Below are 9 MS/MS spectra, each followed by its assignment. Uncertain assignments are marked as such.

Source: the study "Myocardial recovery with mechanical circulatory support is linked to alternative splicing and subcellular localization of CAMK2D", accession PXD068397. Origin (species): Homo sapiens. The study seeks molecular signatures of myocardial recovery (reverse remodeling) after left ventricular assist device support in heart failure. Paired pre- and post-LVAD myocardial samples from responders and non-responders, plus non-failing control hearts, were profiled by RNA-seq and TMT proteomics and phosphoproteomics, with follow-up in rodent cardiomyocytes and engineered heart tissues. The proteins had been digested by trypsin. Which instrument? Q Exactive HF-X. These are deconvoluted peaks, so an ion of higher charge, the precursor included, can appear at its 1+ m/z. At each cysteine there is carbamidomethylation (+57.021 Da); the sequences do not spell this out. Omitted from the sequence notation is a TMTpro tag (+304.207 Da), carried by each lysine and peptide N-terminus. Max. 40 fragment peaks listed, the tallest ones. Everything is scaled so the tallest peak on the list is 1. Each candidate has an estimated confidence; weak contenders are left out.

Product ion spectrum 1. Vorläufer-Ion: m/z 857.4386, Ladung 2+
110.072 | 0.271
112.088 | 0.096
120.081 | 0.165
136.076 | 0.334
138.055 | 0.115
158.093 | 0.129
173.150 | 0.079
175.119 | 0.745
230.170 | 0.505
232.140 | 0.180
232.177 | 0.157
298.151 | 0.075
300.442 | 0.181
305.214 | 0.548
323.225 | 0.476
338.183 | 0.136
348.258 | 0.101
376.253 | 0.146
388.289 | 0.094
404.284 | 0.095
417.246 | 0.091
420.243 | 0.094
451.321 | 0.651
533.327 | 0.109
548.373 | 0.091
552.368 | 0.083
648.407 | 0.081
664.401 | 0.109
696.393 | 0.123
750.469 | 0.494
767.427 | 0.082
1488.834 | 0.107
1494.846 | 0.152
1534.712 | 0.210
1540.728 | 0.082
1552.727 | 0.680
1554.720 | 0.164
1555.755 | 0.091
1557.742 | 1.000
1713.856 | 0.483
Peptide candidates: no peptide assigned

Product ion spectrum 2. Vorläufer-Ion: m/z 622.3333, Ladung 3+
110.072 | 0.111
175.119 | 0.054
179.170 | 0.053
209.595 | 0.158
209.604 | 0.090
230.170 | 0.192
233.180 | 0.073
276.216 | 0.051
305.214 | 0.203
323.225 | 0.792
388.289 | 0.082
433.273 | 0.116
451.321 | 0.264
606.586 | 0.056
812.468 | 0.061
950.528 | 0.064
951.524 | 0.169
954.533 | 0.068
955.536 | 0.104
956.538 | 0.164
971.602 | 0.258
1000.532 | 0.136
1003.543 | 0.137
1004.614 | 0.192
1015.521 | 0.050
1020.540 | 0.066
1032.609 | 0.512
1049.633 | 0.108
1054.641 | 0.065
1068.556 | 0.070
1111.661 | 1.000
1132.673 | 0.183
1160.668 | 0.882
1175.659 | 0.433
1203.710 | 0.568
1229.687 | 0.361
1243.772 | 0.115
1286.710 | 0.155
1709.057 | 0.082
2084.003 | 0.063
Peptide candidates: no peptide assigned

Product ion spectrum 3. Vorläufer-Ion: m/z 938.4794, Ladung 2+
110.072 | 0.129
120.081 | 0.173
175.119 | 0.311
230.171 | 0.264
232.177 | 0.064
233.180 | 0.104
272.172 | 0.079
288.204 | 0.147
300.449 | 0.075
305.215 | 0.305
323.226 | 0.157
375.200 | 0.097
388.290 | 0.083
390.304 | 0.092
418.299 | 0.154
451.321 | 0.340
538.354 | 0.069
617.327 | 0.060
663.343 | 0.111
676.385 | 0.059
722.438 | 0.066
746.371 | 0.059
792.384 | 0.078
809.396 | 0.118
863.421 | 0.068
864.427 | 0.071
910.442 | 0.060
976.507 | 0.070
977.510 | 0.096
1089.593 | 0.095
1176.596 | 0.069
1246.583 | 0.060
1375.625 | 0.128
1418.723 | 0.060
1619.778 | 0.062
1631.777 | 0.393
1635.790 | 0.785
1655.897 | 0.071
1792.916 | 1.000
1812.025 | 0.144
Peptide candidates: unidentified

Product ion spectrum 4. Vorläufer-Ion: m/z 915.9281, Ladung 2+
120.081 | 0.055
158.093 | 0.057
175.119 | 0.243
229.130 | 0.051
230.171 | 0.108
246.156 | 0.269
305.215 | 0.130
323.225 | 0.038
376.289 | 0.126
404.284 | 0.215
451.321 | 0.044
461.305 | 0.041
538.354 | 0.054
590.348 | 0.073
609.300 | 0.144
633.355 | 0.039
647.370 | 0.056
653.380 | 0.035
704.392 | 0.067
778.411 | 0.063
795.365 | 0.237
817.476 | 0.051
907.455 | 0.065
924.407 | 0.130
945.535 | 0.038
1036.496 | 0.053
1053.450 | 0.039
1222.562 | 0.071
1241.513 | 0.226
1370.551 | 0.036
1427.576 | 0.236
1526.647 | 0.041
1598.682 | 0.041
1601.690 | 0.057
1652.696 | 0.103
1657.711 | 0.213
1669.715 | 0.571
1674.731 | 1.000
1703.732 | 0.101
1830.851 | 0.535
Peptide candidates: none found

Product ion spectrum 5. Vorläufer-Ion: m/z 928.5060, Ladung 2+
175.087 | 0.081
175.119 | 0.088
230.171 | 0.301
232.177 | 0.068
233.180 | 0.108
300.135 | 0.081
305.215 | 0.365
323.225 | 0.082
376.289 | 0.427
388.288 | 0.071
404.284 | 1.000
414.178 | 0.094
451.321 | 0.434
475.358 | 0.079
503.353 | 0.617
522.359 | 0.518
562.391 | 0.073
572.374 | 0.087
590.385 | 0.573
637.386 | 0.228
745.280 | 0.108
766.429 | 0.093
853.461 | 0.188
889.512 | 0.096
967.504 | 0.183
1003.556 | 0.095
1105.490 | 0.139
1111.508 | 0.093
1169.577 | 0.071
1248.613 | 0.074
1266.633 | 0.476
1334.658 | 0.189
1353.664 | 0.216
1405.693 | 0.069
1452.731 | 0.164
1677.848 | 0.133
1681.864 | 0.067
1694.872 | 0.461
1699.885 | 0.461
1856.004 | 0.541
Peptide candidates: unidentified

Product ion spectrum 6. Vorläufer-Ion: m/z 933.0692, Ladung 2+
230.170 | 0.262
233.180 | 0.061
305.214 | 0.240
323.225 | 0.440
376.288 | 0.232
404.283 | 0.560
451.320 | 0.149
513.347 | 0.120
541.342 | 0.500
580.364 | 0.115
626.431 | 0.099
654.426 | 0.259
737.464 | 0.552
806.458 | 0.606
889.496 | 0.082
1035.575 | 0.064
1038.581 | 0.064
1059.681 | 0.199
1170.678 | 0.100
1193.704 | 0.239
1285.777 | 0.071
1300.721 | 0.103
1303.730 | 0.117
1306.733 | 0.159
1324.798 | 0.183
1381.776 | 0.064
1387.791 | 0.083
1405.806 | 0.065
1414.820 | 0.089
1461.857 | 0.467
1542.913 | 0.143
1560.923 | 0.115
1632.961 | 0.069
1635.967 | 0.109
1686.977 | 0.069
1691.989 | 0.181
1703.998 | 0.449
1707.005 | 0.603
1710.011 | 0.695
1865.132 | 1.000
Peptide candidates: not identified

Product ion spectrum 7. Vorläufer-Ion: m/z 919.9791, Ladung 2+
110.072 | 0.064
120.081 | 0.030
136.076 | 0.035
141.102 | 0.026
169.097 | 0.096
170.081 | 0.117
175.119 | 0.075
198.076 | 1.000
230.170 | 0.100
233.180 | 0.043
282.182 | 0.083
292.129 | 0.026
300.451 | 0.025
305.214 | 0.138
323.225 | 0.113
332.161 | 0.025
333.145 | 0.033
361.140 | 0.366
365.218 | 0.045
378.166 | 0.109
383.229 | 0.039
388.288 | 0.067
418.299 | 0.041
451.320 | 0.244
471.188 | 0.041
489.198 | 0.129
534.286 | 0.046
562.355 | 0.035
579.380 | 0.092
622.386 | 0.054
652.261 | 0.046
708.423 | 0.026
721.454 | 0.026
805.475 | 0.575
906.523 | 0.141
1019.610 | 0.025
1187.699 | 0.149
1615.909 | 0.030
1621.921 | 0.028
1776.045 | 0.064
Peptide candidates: unidentified

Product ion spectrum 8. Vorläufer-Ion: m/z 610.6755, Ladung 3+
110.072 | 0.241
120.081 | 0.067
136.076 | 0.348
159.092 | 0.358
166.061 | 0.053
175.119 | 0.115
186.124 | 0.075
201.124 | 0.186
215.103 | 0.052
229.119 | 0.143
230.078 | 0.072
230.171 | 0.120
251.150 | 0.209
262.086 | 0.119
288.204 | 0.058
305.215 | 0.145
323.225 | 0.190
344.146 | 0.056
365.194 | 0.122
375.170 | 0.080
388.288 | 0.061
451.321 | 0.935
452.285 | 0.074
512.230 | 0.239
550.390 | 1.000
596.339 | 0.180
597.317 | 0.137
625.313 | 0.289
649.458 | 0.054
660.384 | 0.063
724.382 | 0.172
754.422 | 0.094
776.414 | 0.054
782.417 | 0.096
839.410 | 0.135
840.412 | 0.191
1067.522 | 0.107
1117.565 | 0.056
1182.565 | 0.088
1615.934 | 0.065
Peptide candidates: unidentified

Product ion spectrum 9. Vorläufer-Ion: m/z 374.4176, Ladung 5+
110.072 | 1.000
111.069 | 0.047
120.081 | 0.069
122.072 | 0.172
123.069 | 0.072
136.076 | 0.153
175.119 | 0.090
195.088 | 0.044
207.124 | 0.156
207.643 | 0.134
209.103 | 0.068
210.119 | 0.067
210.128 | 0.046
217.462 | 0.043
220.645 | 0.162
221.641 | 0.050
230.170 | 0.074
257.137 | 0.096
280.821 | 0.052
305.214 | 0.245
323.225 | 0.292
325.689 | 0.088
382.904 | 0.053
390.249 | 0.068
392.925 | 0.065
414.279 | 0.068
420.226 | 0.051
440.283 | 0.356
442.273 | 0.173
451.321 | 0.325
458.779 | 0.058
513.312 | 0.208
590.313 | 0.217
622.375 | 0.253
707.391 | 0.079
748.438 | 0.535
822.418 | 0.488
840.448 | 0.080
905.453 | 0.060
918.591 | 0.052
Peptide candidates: none found